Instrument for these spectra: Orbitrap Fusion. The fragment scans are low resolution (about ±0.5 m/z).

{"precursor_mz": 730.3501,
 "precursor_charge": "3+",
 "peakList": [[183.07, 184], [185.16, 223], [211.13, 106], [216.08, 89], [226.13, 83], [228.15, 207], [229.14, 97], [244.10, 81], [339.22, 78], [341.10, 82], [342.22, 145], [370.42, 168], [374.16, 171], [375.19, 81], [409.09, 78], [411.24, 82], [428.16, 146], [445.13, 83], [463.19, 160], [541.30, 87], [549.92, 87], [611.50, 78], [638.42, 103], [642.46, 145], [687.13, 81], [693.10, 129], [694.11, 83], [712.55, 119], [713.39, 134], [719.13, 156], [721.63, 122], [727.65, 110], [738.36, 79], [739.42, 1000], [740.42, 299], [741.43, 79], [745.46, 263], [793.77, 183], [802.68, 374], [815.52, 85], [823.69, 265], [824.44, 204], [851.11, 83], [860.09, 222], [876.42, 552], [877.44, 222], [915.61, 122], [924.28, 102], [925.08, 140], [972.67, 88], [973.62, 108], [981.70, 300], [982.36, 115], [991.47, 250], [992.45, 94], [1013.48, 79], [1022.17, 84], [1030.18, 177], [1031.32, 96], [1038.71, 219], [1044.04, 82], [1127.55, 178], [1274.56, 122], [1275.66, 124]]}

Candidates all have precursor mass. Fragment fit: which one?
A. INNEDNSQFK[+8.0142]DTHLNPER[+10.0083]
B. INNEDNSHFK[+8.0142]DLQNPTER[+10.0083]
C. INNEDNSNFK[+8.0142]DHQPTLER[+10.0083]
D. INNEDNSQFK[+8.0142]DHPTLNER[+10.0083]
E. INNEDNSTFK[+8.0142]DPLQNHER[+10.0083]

Option D: INNEDNSQFK[+8.0142]DHPTLNER[+10.0083].

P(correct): 99%
Marked peaks: y1 (185.16), b2-NH3 (211.13), b2 (228.15), b3 (342.22), y6^2+ (370.42), y3-NH3 (411.24), y3 (428.16), y4 (541.30), y5 (642.46), y6 (739.42), y6 iso1 (740.42), y12^2+ (745.46), y13^2+ (802.68), y14-H2O^2+ (851.11), y14^2+ (860.09), y7 (876.42), y7 iso1 (877.44), y16^2+ (981.70), y8 (991.47), y8 iso1 (992.45), y17^2+ (1038.71), y9 (1127.55), y10 (1274.56)